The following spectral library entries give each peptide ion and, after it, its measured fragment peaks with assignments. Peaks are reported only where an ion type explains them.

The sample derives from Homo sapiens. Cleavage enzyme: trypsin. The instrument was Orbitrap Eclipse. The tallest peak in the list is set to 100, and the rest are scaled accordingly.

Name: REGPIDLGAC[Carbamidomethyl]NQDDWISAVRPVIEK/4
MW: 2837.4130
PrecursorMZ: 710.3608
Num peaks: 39
159.092 5 imm. W
173.128 7 IS-CO internal
201.123 6 IS internal
334.672 9 b(6)++
343.172 8 b(3)
391.213 6 b(7)++
417.139 5 DDW internal
419.725 21 b(8)++
455.243 17 b(9)++
499.803 11 y(9)++
553.309 11 b(5)
556.346 9 y(10)++
643.988 19 y(16)+++
649.384 12 y(11)++
656.310 6 b(12)++
668.336 100 b(6)
706.105 18 parent-NH3++++
706.356 20 parent-NH3++++ M+1
724.366 7 y(19)+++
724.704 12 y(19)+++ M+1
764.411 29 y(13)++
781.420 29 b(7)
819.927 8 y(14)-NH3++
828.441 18 y(14)++
828.943 22 y(14)++ M+1
838.441 65 b(8)
876.947 10 y(15)-NH3++
881.484 5 a(9)
885.462 53 y(15)++
909.478 38 b(9)
911.567 9 y(8)
956.965 18 y(16)-NH3++
965.477 35 y(16)++
965.979 52 y(16)++ M+1
992.482 7 y(17)-NH3++
998.600 22 y(9)
1000.996 18 y(17)++
1029.506 26 y(18)++
1069.505 5 b(10)
Match confidence: high